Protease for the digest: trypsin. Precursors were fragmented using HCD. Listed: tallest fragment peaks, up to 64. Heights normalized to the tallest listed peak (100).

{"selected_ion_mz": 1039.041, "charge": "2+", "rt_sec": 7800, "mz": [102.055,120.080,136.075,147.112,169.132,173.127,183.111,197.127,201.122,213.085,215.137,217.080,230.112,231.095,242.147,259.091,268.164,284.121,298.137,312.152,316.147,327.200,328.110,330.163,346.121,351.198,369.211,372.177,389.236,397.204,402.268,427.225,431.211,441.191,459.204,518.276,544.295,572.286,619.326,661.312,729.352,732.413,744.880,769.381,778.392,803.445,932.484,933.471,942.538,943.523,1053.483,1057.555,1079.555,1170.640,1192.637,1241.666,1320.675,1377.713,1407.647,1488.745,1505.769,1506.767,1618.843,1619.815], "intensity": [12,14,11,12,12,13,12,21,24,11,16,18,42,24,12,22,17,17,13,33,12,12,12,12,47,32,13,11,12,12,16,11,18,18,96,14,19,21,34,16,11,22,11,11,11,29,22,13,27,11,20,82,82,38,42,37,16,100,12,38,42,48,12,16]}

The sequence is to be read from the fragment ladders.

The precursor ion (m/z 1039.041, charge 2+) has a neutral mass of 2076.067 Da.

With water plus a proton (19.018) as the starting point, the y ladder from the C-terminus reads:
y1 147.112: +128.094 = K
y3 389.236: +242.124 = tentatively E + L/I, or K + N, order unknown
y4 518.276: +129.040 = E
y5 619.326: +101.050 = T
y6 732.413: +113.087 = L/I
y7 803.445: +71.032 = A
y8 932.484: +129.039 = E
y9 1079.555: +147.071 = F
y10 1192.637: +113.082 = L/I
y12 1377.713: +185.076 = tentatively A + N, or G + Q, order unknown
y13 1505.769: +128.056 = Q
y14 1618.843: +113.074 = L/I
Delta (MH+ - last y): 458.23 = an unread stretch

b-ion series, N-terminus onward, starting at 1.007 (a proton):
b2 201.122: +200.115 = tentatively L/I + S, or T + V, order unknown
b3 330.163: +129.041 = E
b4 459.204: +129.041 = E
b5 572.286: +113.082 = L/I

Sequence with mass gaps: [200.115 Da]EELQ[185.076 Da]LFEALTE[242.124 Da]K. Leu and Ile weigh the same, so both are written L.

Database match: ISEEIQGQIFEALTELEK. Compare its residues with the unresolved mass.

Gap 200.115 -> IS (200.116)
Gap 185.076 -> GQ (185.080)
Gap 242.124 -> LE (242.127)
Calculated mass 2076.063 Da; observed 2076.067 Da.

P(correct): 99%
Assignments: 1377.713 [y12], 459.204 [b4], 1079.555 [y9], 1506.767 [y13 iso1], 346.121 [internal-SEE], 1192.637 [y10], 1505.769 [y13], 1488.745 [y13-NH3], 619.326 [y5], 312.152 [b3-H2O], 803.445 [y7], 201.122 [b2], 231.095 [internal-TE], 732.413 [y6], 259.091 [internal-EE], 932.484 [y8], 197.127 [internal-LT-H2O], 572.286 [b5], 544.295 [a5], 441.191 [b4-H2O], 431.211 [a4], 217.080 [internal-SE], 215.137 [internal-LT], 518.276 [y4], 120.080 [imm(F)], 173.127 [a2], 1618.843 [y14], 147.112 [y1], 328.110 [internal-SEE-H2O], 330.163 [b3], 389.236 [y3], 102.055 [imm(E)], 183.111 [b2-H2O], 242.147 [internal-IQ], 213.085 [internal-TE-H2O], 744.880 [y13-NH3++], 427.225 [internal-IQGQ]